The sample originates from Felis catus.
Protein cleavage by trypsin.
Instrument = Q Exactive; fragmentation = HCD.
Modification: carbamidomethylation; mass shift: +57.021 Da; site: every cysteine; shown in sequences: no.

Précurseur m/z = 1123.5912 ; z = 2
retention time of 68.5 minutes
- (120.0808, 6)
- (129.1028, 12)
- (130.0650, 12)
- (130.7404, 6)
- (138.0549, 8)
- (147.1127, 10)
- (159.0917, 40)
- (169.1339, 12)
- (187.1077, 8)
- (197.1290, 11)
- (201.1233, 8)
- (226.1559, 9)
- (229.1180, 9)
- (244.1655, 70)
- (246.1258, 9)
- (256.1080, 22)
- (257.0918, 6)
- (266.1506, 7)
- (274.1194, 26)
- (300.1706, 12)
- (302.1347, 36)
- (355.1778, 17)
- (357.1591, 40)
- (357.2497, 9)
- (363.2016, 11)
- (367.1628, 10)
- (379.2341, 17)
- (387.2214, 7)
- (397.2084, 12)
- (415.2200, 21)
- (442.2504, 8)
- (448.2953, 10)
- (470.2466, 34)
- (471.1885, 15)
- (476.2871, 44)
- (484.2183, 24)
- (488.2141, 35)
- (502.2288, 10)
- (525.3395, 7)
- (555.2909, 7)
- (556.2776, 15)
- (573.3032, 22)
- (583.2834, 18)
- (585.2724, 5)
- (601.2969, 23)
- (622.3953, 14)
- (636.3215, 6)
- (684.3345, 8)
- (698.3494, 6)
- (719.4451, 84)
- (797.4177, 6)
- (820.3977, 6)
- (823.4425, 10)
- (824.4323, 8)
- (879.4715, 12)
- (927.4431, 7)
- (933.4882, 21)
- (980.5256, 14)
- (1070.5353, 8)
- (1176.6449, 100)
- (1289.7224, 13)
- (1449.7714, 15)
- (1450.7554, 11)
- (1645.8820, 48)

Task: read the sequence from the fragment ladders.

In neutral form, the 2+ precursor at m/z 1123.5912 has a mass of 2245.168 Da.

The y ions, taken from the C-terminus, build up from water plus a proton (19.018):
y1 147.1127: +128.0949 = K
y2 244.1655: +97.0528 = P
y3 357.2497: +113.0842 = L/I
y5 525.3395: +168.0898 = a gap (could be A + P, in either order)
y6 622.3953: +97.0558 = P
y7 719.4451: +97.0498 = P
y8 879.4715: +160.0264 = C(+57.02)
y9 980.5256: +101.0541 = T
y11 1176.6449: +196.1193 = a gap (could be P + V, in either order)
y12 1289.7224: +113.0775 = L/I
y13 1449.7714: +160.0490 = C(+57.02)
y15 1645.8820: +196.1106 = a gap (could be P + V, in either order)
From the final y ion to the whole peptide (MH+): 600.29 = a gap of unknown composition

b series from the N-terminal end, starting value H+ (1.007):
b2 274.1194: +273.1121 = a gap (could be C(+57.02) + L/I, or S + W, in either order)
b4 488.2141: +214.0947 = a gap (could be D + V, in either order)
b5 601.2969: +113.0828 = L/I
b6 698.3494: +97.0525 = P
b7 797.4177: +99.0683 = V
b9 1070.5353: +273.1176 = a gap (could be C(+57.02) + L/I, or S + W, in either order)

Partial sequence: <273.1121><214.0947>LPVCL<196.1193>TCPP<168.0898>LPK. I and L are not distinguished.

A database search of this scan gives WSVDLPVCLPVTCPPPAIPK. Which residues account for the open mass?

Gap 273.1121 -> WS (273.111)
Gap 214.0947 -> VD (214.095)
Gap 196.1193 -> PV (196.121)
Gap 168.0898 -> PA (168.090)
Peptide mass: 2245.164 Da (calculated).

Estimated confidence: high, 99%
Peak annotations: 129.10 = y1-H2O, 147.11 = y1, 159.09 = immonium W, 169.13 = internal PV-CO, 187.11 = internal SV, 197.13 = internal PV, 201.12 = internal VT, 226.16 = y2-H2O, 229.12 = internal DL, 244.17 = y2, 246.13 = a2, 256.11 = b2-H2O, 266.15 = internal PPA, 274.12 = b2, 302.13 = internal SVD, 355.18 = b3-H2O, 357.16 = internal PVC, 357.25 = y3, 363.20 = internal PPPA, 379.23 = internal PPAI, 415.22 = internal SVDL, 470.25 = internal LPVC, 476.29 = internal PPPAI, 488.21 = b4, 525.34 = y5, 573.30 = a5, 583.28 = b5-H2O, 601.30 = b5, 622.40 = y6, 698.35 = b6, 719.45 = y7, 797.42 = b7, 823.44 = y15++, 879.47 = y8, 980.53 = y9, 1070.54 = b9, 1176.64 = y11, 1289.72 = y12, 1449.77 = y13, 1645.88 = y15